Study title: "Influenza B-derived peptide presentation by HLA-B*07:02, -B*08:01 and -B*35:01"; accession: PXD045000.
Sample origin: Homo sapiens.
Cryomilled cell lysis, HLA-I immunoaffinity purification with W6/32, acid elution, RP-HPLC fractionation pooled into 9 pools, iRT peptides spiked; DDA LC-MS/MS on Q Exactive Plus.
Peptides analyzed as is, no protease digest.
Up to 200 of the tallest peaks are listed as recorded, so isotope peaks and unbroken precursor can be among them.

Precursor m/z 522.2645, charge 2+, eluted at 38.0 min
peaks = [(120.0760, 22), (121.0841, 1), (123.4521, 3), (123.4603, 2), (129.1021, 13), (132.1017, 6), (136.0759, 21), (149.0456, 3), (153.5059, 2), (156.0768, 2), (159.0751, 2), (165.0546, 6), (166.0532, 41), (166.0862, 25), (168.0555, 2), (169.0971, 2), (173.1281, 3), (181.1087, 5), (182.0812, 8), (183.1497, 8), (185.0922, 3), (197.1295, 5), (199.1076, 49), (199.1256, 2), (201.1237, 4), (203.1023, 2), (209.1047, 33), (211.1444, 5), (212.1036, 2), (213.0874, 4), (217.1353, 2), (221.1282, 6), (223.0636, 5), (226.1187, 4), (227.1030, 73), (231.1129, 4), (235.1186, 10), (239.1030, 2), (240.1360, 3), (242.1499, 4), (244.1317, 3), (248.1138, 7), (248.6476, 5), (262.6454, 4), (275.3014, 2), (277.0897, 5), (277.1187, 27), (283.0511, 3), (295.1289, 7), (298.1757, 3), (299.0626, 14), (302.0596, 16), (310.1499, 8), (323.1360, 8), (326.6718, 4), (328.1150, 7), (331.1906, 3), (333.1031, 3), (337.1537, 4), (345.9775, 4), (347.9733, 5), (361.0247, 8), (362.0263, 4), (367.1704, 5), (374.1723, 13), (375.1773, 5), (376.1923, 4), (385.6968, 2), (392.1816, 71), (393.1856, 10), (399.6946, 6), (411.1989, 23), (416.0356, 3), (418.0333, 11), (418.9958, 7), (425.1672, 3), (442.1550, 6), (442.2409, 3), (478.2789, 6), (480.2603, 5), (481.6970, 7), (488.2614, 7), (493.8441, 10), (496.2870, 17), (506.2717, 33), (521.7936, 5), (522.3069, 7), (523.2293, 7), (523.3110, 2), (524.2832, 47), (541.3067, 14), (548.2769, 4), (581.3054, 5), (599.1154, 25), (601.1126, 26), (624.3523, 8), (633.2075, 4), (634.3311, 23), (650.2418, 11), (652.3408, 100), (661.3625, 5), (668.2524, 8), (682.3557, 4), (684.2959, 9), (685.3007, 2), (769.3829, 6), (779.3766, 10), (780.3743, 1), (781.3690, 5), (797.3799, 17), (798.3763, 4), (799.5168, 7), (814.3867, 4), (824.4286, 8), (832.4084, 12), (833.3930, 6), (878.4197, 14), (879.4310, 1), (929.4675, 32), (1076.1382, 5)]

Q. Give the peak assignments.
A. b6 = 652.3408, y3 = 392.1816, b5 = 524.2832, b5-H2O = 506.2717, b2 = 209.1047, y2-H2O = 277.1187, y1 = 166.0862, b6-H2O = 634.3311, b4 = 411.1989, a5 = 496.2870, y3-H2O = 374.1723, y3 isotope = 393.1856, b3 = 310.1499, y2 = 295.1289, a2 = 181.1087, y3-H2O isotope = 375.1773, b6^2 = 326.6718, b5^2 = 262.6454

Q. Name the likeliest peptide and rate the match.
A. HATTIQPEF
Confidence: 0.99
Could also be: none

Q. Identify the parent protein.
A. Proton-coupled zinc antiporter SLC30A1 (SLC30A1, Q9Y6M5), residues 413 to 421.

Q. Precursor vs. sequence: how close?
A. m/z calculated: 522.2615. Resulting error: +5.8 ppm.